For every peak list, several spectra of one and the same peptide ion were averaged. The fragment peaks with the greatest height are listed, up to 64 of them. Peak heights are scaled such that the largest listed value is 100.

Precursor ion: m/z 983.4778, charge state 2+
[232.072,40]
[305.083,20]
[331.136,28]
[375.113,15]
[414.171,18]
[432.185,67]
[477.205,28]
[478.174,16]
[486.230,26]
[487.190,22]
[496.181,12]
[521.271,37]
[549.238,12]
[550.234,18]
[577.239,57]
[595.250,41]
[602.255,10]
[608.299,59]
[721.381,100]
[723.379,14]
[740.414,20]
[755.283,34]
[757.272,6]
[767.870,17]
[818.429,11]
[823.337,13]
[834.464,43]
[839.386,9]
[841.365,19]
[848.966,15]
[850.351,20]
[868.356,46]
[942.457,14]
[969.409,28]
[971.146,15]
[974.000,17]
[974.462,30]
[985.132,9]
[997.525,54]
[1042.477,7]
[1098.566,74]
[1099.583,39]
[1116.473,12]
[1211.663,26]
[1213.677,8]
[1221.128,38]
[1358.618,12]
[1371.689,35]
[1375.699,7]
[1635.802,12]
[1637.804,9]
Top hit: AC[Carbamidomethyl]VTYC[Carbamidomethyl]ITYILSC[Carbamidomethyl]ITK (confidence 0.99)
Mods: carbamidomethylation on C2, carbamidomethylation on C6 and carbamidomethylation on C13
Theoretical neutral mass: 1964.9410 Da
Matched intensity: 69%
Bonds covered: 11 of 15
Stretches of unproven order: A1-C2, C13-K16
Interpreted peaks: b2 = 232.072, b3 = 331.136, b4-18 = 414.171, b4 = 432.185, y4 = 521.271, b5-18 = 577.239, b5 = 595.250, y5 = 608.299, y6 = 721.381, b6 = 755.283, y12^2 = 767.870, y7 = 834.464, b7-18 = 850.351, b7 = 868.356, b8 = 969.409, p-18^2 = 974.462, y8 = 997.525, y9 = 1098.566, y9 13C = 1099.583, y10 = 1211.663, b11 = 1358.618, y11 = 1371.689, y13 = 1635.802

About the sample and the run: The specimen is from Zea mays. Note that fragmentation was by CID.